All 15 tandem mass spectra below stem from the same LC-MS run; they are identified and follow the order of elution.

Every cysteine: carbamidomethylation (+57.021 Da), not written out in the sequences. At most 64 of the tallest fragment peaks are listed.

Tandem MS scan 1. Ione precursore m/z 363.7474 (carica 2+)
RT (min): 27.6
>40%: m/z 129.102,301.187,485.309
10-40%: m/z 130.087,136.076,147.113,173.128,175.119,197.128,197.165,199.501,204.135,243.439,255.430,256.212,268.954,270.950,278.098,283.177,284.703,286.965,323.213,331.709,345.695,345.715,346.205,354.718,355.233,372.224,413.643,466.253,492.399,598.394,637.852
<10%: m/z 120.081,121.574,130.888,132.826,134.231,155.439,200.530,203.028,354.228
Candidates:
* KLLAPGK (confident)
Theoretical neutral mass: 725.4800 Da; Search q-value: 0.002
Peaks accounted for: y(1)-H2O (129.102), y(1)-NH3 (130.087), y(1) (147.113), y(2) (204.135), y(3)-H2O (283.177), y(3) (301.187), precursor-NH3++ (355.233), y(4) (372.224), y(5) (485.309), y(6) (598.394)

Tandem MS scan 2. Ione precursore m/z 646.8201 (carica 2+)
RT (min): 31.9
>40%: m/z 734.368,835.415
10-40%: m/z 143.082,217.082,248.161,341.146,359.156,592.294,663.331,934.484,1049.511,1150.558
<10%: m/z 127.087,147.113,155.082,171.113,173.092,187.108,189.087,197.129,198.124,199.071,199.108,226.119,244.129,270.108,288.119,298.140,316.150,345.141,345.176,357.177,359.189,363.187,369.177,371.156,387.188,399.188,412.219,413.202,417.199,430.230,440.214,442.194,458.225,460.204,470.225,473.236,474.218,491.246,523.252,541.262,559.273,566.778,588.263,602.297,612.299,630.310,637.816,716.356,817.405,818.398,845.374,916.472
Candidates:
* AATDVTAATQDTK (confident)
Theoretical neutral mass: 1291.6256 Da; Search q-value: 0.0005
Peaks accounted for: b(2) (143.082), y(1) (147.113), int(AT-H2O) (155.082), int(AT) (173.092), int(TD-CO) (189.087), int(TD-H2O) (199.071), int(TD) (217.082), b(3)-H2O (226.119), b(3) (244.129), y(2) (248.161), int(ATD-H2O) (270.108), int(ATD) (288.119), int(TDV-H2O) (298.140), int(TDV) (316.150), b(4)-H2O (341.146), int(TQD) (345.141), y(3)-H2O (345.176), b(4) (359.156), y(3) (363.187), int(ATDV) (387.188), int(TDVT) (417.199), a(5) (430.230), b(5)-H2O (440.214), b(5) (458.225), y(4)-H2O (473.236), y(4)-NH3 (474.218), y(4) (491.246), b(6)-H2O (541.262), b(6) (559.273), y(11)-H2O++ (566.778), y(5) (592.294), y(12)-H2O++ (602.297), b(7)-H2O (612.299), b(7) (630.310), precursor-H2O++ (637.816), y(6) (663.331), y(7)-H2O (716.356), y(7) (734.368), y(8)-H2O (817.405), y(8) (835.415), y(9)-H2O (916.472), y(9) (934.484), y(10) (1049.511), y(11) (1150.558)

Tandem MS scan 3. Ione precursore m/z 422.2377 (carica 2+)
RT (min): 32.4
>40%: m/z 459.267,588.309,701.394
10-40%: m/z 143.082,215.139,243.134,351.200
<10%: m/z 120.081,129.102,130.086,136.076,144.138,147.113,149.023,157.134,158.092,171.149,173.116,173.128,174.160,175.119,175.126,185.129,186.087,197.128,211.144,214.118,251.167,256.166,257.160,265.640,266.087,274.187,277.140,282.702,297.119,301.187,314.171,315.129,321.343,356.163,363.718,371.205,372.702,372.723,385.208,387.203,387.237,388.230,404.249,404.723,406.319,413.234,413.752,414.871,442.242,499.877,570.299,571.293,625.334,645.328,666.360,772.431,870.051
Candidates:
* AALEANVR (confident)
Theoretical neutral mass: 842.4610 Da; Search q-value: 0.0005
Peaks accounted for: b(2) (143.082), int(AL-CO) (157.134), y(1)-NH3 (158.092), y(1) (175.119), int(AL) (185.129), int(AN) (186.087), int(NV) (214.118), int(LE-CO) (215.139), int(LE) (243.134), b(3) (256.166), y(2)-NH3 (257.160), y(2) (274.187), int(EAN-H2O) (297.119), int(ALE) (314.171), int(EAN) (315.129), y(6)++ (351.200), y(3)-NH3 (371.205), b(4) (385.208), y(3) (388.230), precursor-H2O++ (413.234), y(4)-NH3 (442.242), y(4) (459.267), y(5) (588.309), y(6) (701.394), y(7) (772.431)

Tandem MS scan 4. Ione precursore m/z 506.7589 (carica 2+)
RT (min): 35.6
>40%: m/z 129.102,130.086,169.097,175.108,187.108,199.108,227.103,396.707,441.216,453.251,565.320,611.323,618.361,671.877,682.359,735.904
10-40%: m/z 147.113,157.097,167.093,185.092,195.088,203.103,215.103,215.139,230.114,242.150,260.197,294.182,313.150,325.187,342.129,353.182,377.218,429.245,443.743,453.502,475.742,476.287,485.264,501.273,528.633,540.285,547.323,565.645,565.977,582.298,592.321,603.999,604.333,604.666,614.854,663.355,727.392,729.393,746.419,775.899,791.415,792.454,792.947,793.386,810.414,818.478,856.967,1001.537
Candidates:
* TTQAAVM(ox)FK (confident)
Theoretical neutral mass: 1011.5059 Da; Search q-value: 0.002
Peaks accounted for: y(1)-H2O (129.102), y(1)-NH3 (130.086), y(1) (147.113), a(2) (175.108), b(2)-H2O (185.092), b(2) (203.103), int(AAV) (242.150), y(2) (294.182), b(3)-H2O (313.150), y(3)-CH4SO (377.218), y(3) (441.216), y(4)-CH4SO (476.287), y(4) (540.285), y(5)-CH4SO (547.323), y(5) (611.323), y(6)-CH4SO (618.361), y(6) (682.359), y(7)-CH4SO (746.419), y(7)-NH3 (793.386), y(7) (810.414)

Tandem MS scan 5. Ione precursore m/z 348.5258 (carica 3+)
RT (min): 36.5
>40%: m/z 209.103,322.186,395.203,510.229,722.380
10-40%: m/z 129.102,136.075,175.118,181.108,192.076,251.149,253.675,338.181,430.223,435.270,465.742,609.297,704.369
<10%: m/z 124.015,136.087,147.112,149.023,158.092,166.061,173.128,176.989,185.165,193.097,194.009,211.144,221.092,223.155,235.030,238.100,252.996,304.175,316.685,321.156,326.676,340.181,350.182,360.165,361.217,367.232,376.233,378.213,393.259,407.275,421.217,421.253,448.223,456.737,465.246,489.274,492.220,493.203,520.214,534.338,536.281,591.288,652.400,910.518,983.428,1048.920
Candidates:
* LAHLVDGYR (confident)
Theoretical neutral mass: 1042.5560 Da; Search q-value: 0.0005
Peaks accounted for: immonium Y (136.075), y(1)-NH3 (158.092), y(1) (175.118), int(AH-CO) (181.108), int(GY-CO) (193.097), int(AH) (209.103), int(GY) (221.092), int(HL-CO) (223.155), int(HL) (251.149), b(3)-H2O (304.175), y(2)-NH3 (321.156), b(3) (322.186), y(2) (338.181), y(3) (395.203), a(4) (407.275), y(7)-H2O++ (421.217), int(AHLV) (421.253), y(7)++ (430.223), b(4) (435.270), y(8)-H2O++ (456.737), int(HLVD) (465.246), y(8)++ (465.742), y(4)-H2O (492.220), y(4)-NH3 (493.203), y(4) (510.229), b(5) (534.338), y(5)-H2O (591.288), y(5) (609.297), y(6)-H2O (704.369), y(6) (722.380)

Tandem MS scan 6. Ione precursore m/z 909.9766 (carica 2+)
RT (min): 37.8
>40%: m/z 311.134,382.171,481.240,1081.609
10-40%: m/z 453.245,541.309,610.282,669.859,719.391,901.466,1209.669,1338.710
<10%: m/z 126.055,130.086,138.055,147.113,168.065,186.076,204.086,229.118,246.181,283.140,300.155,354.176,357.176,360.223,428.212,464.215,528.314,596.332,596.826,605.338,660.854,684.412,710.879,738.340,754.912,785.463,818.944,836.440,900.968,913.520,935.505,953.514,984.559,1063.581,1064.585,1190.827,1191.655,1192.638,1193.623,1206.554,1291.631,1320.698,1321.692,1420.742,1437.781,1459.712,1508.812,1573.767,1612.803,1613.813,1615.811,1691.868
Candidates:
* (pyro)-QAQAVEQPAQTRPANVK (confident)
Theoretical neutral mass: 1817.9384 Da; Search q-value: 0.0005
Peaks accounted for: y(1)-NH3 (130.086), y(1) (147.113), int(VE) (229.118), y(2) (246.181), a(3) (283.140), int(AVE) (300.155), b(3) (311.134), a(4) (354.176), int(VEQ) (357.176), y(3) (360.223), b(4) (382.171), int(QAVE) (428.212), a(5) (453.245), b(5)-NH3 (464.215), b(5) (481.240), y(5) (528.314), y(10)++ (541.309), y(11)-H2O++ (596.332), y(11)-NH3++ (596.826), y(11)++ (605.338), b(6) (610.282), y(12)-H2O++ (660.854), y(12)++ (669.859), y(6) (684.412), y(13)-NH3++ (710.879), y(13)++ (719.391), b(7) (738.340), y(14)++ (754.912), y(7) (785.463), y(15)++ (818.944), precursor-H2O++ (900.968), precursor-NH3++ (901.466), y(8) (913.520), y(9) (984.559), y(10)-NH3 (1064.585), y(10) (1081.609), y(11)-H2O (1191.655), y(11)-NH3 (1192.638), y(11) (1209.669), b(12) (1291.631), y(12)-H2O (1320.698), y(12)-NH3 (1321.692), y(12) (1338.710), y(13)-NH3 (1420.742), y(13) (1437.781), y(14) (1508.812), b(15) (1573.767)

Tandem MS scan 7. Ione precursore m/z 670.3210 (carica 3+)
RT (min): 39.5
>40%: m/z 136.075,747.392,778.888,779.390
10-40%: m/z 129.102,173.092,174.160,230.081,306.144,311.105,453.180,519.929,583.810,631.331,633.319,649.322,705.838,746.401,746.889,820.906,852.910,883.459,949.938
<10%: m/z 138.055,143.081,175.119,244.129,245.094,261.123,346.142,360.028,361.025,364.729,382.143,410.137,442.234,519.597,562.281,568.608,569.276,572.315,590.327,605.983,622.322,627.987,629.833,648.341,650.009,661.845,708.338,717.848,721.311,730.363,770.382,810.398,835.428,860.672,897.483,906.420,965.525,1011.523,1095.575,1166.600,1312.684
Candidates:
* AAYM(ox)PM(ox)TTVQHIATANEK (confident)
Theoretical neutral mass: 2007.9394 Da; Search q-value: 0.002
Peaks accounted for: y(1)-H2O (129.102), immonium Y (136.075), b(2) (143.081), int(ATA) (244.129), b(3) (306.144), int(PM(ox)T) (346.142), int(AYM(ox)) (382.143), y(8)++ (442.234), b(4) (453.180), y(5) (562.281), y(15)+++ (568.608), y(6) (633.319), y(13)++ (730.363), y(7) (746.401), y(14)-CH4SO++ (746.889), y(14)-CH4SO++ M+1 (747.392), y(14)-NH3++ (770.382), y(14)++ (778.888), y(14)++ M+1 (779.390), y(8) (883.459), y(9) (1011.523), y(12) (1312.684)

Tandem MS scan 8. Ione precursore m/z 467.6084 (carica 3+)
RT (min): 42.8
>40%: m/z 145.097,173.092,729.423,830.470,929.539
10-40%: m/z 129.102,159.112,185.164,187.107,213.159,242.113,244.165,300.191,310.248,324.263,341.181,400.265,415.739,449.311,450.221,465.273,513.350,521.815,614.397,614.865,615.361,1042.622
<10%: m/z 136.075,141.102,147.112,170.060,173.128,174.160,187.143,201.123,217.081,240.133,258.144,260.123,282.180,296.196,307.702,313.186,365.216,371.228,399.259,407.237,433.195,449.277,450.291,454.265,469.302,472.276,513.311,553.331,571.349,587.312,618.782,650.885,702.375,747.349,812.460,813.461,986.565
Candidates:
* TASVLVTDTIRPK (confident)
Theoretical neutral mass: 1399.8035 Da; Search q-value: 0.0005
Peaks accounted for: y(1)-H2O (129.102), a(2) (145.097), y(1) (147.112), int(SV-CO) (159.112), b(2) (173.092), int(VT-CO) (173.128), int(VL-CO) (185.164), int(SV) (187.107), int(VT) (201.123), int(VL) (213.159), int(TD) (217.081), int(ASV-H2O) (240.133), b(3)-H2O (242.113), y(2) (244.165), int(ASV) (258.144), b(3) (260.123), int(SVL-H2O) (282.180), int(SVL) (300.191), y(5)++ (307.702), b(4)-H2O (341.181), y(6)++ (365.216), int(ASVL) (371.228), int(SVLV) (399.259), y(3) (400.265), y(7)++ (415.739), b(5)-H2O (454.265), y(8)++ (465.273), b(5) (472.276), y(4) (513.350), y(9)++ (521.815), b(6)-H2O (553.331), b(6) (571.349), y(5) (614.397), y(11)++ (614.865), y(11)++ M+1 (615.361), y(6) (729.423), y(7)-H2O (812.460), y(7) (830.470), y(8) (929.539), y(9) (1042.622)

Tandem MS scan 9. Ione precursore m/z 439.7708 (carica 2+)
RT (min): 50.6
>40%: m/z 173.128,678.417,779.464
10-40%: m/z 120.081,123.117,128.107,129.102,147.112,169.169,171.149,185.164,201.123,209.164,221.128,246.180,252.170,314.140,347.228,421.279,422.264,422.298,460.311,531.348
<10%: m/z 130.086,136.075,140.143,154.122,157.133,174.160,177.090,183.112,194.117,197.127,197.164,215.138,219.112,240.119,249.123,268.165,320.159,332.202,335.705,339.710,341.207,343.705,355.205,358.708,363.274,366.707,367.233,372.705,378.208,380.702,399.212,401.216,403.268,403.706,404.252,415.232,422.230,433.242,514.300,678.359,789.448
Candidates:
* VTFAITVK (confident)
Theoretical neutral mass: 877.5273 Da; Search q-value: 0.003
Peaks accounted for: immonium F (120.081), y(1)-H2O (129.102), y(1)-NH3 (130.086), y(1) (147.112), a(2) (173.128), b(2)-H2O (183.112), int(IT-H2O) (197.127), b(2) (201.123), int(IT) (215.138), int(FA) (219.112), int(TF-CO) (221.128), y(2) (246.180), int(TF) (249.123), int(TFA) (320.159), y(6)++ (339.710), y(3) (347.228), b(4)-H2O (401.216), int(TFAI) (433.242), y(4) (460.311), b(5)-H2O (514.300), y(5) (531.348), y(6) (678.417), y(7) (779.464)

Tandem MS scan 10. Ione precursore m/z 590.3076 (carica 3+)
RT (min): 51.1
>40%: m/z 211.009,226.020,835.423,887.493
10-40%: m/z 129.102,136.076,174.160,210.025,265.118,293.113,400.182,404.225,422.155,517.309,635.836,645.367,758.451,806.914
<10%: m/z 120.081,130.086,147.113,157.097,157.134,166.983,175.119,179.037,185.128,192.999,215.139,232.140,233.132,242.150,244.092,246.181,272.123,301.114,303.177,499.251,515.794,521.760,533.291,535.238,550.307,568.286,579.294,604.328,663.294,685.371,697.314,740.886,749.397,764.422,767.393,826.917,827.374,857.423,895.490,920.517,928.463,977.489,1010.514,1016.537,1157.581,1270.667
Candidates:
* VGDQVLFDKYAGTEVK (confident)
Theoretical neutral mass: 1767.9043 Da; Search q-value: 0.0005
Peaks accounted for: immonium F (120.081), a(2) (129.102), y(1)-NH3 (130.086), immonium Y (136.076), y(1) (147.113), b(2) (157.097), y(2) (246.181), b(3) (272.123), int(GDQ) (301.114), b(4) (400.182), b(5) (499.251), y(5) (533.291), y(10)++ (579.294), y(6) (604.328), y(11)++ (635.836), y(12)++ (685.371), y(13)-NH3++ (740.886), y(13)++ (749.397), y(7) (767.393), y(14)++ (806.914), y(15)-NH3++ (826.917), y(15)++ (835.423), y(8) (895.490), y(9) (1010.514), y(10) (1157.581), y(11) (1270.667)

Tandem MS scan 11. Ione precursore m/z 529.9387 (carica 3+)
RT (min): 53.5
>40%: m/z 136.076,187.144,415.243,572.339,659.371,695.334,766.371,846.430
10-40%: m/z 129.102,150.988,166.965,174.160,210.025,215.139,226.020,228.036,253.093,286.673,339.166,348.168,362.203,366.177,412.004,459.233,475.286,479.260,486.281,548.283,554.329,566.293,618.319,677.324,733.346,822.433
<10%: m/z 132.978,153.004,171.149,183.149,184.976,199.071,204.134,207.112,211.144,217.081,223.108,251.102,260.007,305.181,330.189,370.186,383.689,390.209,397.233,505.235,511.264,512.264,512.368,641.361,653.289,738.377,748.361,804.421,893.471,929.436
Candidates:
* HDILSEAYSPLGTGK (confident)
Theoretical neutral mass: 1586.7940 Da; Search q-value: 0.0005; From protein: Aldo/keto reductase (JH395_13860, A0A0G9FEF6)
Peaks accounted for: y(1)-H2O (129.102), immonium Y (136.076), int(PL-CO) (183.149), int(SE-H2O) (199.071), y(2) (204.134), int(PL) (211.144), int(SE) (217.081), int(YS-CO) (223.108), int(YS) (251.102), b(2) (253.093), y(6)++ (286.673), y(3) (305.181), y(7)++ (330.189), b(6)-H2O++ (339.166), b(6)++ (348.168), y(4) (362.203), b(3) (366.177), b(7)++ (383.689), y(5) (475.286), b(4) (479.260), b(5)-H2O (548.283), y(6)-H2O (554.329), b(5) (566.293), y(6) (572.339), y(7)-H2O (641.361), y(7) (659.371), b(6)-H2O (677.324), b(6) (695.334), a(7) (738.377), b(7)-H2O (748.361), b(7) (766.371), y(8)-H2O (804.421), y(8) (822.433), y(9) (893.471), b(8) (929.436)
Probably mixed in: TLLDIDNTR [z=2] - b(2) (215.139), y(3) (390.209), y(4) (505.235), y(5) (618.319), y(6) (733.346), y(7) (846.430)

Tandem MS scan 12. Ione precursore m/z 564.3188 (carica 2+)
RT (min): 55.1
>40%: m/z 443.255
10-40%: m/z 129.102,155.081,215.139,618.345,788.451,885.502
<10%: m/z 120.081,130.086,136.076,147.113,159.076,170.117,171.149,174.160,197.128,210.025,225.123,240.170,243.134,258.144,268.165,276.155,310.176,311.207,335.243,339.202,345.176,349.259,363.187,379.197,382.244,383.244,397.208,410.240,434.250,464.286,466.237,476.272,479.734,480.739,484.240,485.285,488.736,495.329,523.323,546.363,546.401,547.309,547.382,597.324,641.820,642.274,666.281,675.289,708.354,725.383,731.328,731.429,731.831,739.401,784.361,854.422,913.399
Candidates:
* ELPGIAAISEK (confident)
Theoretical neutral mass: 1126.6234 Da; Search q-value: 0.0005
Peaks accounted for: y(1)-H2O (129.102), y(1)-NH3 (130.086), y(1) (147.113), int(PG) (155.081), a(2) (215.139), b(2)-H2O (225.123), b(2) (243.134), y(2)-H2O (258.144), int(LPG) (268.165), y(2) (276.155), int(PGIA) (339.202), y(3)-H2O (345.176), y(3) (363.187), b(4)-H2O (379.197), b(4) (397.208), int(PGIAA) (410.240), y(9)-H2O++ (434.250), y(9)++ (443.255), y(4) (476.272), int(PGIAAI) (523.323), y(5) (547.309), y(6) (618.345), y(7) (731.429), y(8) (788.451), y(9) (885.502)

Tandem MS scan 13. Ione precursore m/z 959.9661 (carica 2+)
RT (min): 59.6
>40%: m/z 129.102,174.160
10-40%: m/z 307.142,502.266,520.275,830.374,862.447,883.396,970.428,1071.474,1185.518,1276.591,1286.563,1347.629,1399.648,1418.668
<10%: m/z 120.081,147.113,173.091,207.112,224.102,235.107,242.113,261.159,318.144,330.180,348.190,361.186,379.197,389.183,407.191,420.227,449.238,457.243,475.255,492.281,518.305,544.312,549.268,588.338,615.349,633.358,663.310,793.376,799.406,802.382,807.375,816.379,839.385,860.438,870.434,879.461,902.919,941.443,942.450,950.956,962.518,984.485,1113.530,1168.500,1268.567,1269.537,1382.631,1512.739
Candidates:
* ATSFLLTNTSGYNELCK (confident)
Theoretical neutral mass: 1917.9142 Da; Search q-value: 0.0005; From protein: Phage major capsid protein (RI555_07500, A0AAW8WFW7)
Peaks accounted for: immonium F (120.081), y(1)-H2O (129.102), y(1) (147.113), b(2) (173.091), b(3)-H2O (242.113), y(2) (307.142), int(SFL-H2O) (330.180), int(SFL) (348.190), a(4) (379.197), b(4)-H2O (389.183), b(4) (407.191), y(3) (420.227), int(TSFL) (449.238), a(5) (492.281), b(5)-H2O (502.266), b(5) (520.275), y(4) (549.268), b(6)-H2O (615.349), b(6) (633.358), y(5) (663.310), y(7) (883.396), precursor-H2O++ (950.956), y(8) (970.428), y(9) (1071.474), y(10)-NH3 (1168.500), y(10) (1185.518), y(11)-NH3 (1269.537), y(11) (1286.563), y(12)-NH3 (1382.631), y(12) (1399.648), y(13) (1512.739)

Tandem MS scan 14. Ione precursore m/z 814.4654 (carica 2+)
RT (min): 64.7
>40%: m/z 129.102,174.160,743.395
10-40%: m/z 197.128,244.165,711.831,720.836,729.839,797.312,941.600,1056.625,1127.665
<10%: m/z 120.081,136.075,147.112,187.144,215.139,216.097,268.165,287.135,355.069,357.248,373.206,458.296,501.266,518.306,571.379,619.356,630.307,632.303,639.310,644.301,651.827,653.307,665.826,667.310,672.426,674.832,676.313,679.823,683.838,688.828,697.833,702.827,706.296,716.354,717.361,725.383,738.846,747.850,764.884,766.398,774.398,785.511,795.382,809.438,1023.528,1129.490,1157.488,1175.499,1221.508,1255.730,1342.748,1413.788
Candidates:
* ITASQADGVLTITLPK (confident)
Theoretical neutral mass: 1626.9192 Da; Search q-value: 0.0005
Peaks accounted for: y(1)-H2O (129.102), y(1) (147.112), a(2) (187.144), b(2)-H2O (197.128), b(2) (215.139), y(2) (244.165), b(3)-H2O (268.165), int(ASQ) (287.135), y(3) (357.248), b(4) (373.206), y(4) (458.296), b(5) (501.266), y(5) (571.379), y(12)-H2O++ (619.356), y(6) (672.426), y(7) (785.511), y(9) (941.600), y(10) (1056.625), y(11) (1127.665), y(12) (1255.730), y(13) (1342.748), y(14) (1413.788)

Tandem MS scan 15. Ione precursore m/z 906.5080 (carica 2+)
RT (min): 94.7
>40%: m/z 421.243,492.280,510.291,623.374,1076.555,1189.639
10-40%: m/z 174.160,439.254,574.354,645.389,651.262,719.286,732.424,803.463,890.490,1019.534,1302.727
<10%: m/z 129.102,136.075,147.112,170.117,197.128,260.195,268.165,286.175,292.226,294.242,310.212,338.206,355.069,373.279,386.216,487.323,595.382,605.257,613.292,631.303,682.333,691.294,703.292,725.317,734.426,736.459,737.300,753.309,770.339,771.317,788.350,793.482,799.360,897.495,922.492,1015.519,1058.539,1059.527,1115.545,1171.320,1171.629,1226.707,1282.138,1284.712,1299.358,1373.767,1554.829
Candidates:
* (pyro)-QLITAIIGESASASNLLK (confident)
Theoretical neutral mass: 1811.0040 Da; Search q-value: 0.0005; From protein: Cell envelope-associated transcriptionalattenuator LytR-CpsA-Psr subfamily F2 (JH395_11075, A0A0G9FA95)
Peaks accounted for: y(1)-H2O (129.102), y(1) (147.112), a(2) (197.128), y(2) (260.195), int(ITA-H2O) (268.165), int(ITA) (286.175), a(3) (310.212), b(3) (338.206), y(3) (373.279), b(4)-H2O (421.243), b(4) (439.254), y(4) (487.323), b(5)-H2O (492.280), b(5) (510.291), y(5) (574.354), a(6) (595.382), b(6) (623.374), y(6) (645.389), y(7) (732.424), b(7) (736.459), b(8) (793.482), y(8) (803.463), y(9) (890.490), precursor-H2O++ (897.495), y(10) (1019.534), y(11)-H2O (1058.539), y(11)-NH3 (1059.527), y(11) (1076.555), y(12)-H2O (1171.629), y(12) (1189.639), y(13)-H2O (1284.712), y(13) (1302.727), y(14) (1373.767)

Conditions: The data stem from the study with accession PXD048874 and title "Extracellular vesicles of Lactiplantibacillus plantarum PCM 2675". EVs from cells on MRS agar by differential centrifugation; 20 µg protein in SDS Tris buffer, sonicated, TCA precipitated, Trypsin/Lys-C digested; nanoLC (UltiMate 3000) with Q Exactive HF, data-dependent MS/MS. Digestion protease: trypsin. Tandem mass spectra were obtained on Q Exactive HF.